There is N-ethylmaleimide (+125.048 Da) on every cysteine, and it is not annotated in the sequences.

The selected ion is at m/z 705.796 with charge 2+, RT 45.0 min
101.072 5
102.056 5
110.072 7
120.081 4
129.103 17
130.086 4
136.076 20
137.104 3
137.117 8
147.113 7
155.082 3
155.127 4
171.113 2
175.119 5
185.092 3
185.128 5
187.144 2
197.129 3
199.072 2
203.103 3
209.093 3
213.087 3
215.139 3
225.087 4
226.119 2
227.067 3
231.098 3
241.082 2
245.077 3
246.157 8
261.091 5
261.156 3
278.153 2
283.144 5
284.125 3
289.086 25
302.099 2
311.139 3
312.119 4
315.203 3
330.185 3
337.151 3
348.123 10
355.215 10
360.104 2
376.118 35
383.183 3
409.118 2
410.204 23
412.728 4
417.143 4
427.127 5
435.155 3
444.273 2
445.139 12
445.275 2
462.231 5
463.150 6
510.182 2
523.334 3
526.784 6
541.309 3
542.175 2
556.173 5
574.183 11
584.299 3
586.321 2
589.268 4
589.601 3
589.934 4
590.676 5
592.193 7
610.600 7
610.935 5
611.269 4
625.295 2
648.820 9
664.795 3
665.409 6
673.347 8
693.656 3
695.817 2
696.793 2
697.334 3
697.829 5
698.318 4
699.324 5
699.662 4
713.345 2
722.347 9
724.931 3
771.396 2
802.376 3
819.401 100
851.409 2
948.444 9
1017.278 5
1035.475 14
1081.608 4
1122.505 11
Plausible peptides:
* (ac)-MDSSEPPYSEAR - highly likely
Mods: acetylation on the N-terminus
Chemical formula: C58H87N15O24S
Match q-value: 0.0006
Neutral mass: 1409.577 Da
Fragment annotation: {"102.056": "imm E", "136.076": "imm Y", "175.119": "y1", "246.157": "y2", "261.091": "a2", "289.086": "b2", "348.123": "a3", "376.118": "b3", "410.204": "y7^2", "435.155": "a4", "445.139": "b4-H2O", "462.231": "y4", "463.150": "b4", "574.183": "b5-H2O", "592.193": "b5", "625.295": "y5", "696.793": "precursor-H2O^2", "722.347": "y6", "802.376": "y7-NH3", "819.401": "y7", "948.444": "y8", "1035.475": "y9", "1122.505": "y10"}

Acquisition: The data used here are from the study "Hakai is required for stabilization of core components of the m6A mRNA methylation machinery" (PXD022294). The biological source of the sample is Drosophila melanogaster. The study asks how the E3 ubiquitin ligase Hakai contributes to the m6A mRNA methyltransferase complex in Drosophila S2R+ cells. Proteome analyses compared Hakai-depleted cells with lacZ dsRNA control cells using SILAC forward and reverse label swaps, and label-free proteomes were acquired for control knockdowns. Sample details: strain: S2R+; material: cells; silac mix: Hakai knockdown (heavy) vs lacZ control knockdown (light), forward. Cleaved with trypsin. Fragmentation by HCD; spectra measured on Q Exactive Plus.